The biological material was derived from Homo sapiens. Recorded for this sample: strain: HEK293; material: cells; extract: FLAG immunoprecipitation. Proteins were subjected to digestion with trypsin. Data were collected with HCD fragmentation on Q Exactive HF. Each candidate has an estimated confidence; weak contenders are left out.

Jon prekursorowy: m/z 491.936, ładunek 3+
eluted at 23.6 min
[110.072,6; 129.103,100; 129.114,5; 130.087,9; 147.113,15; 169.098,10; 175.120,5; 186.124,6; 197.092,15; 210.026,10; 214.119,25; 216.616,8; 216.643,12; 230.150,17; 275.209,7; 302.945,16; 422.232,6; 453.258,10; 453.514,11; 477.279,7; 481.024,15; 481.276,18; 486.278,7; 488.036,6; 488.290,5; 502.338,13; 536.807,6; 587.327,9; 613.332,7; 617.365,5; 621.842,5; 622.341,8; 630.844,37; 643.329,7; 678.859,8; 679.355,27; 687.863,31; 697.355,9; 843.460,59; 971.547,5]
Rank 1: VNSTTKPEDGGLKK 99%
Chemical formula: C62H108N18O23
Explained intensity: 74%
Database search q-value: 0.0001
Observed mass: 1472.786 Da
Peak identities: 147.113 -> y1, 275.209 -> y2, 502.338 -> y5, 617.365 -> y6, 843.460 -> y8, 422.232 -> y8 2+, 971.547 -> y9, 486.278 -> y9 2+, 536.807 -> y10 2+, 587.327 -> y11 2+, 630.844 -> y12 2+, 687.863 -> y13 2+, 214.119 -> b2, 129.103 -> y1-H2O, 130.087 -> y1-NH3, 477.279 -> y9-H2O 2+, 621.842 -> y12-H2O 2+, 622.341 -> y12-NH3 2+, 678.859 -> y13-H2O 2+, 679.355 -> y13-NH3 2+, 197.092 -> b2-NH3, 613.332 -> b6-H2O, 186.124 -> a2, 230.150 -> int. TK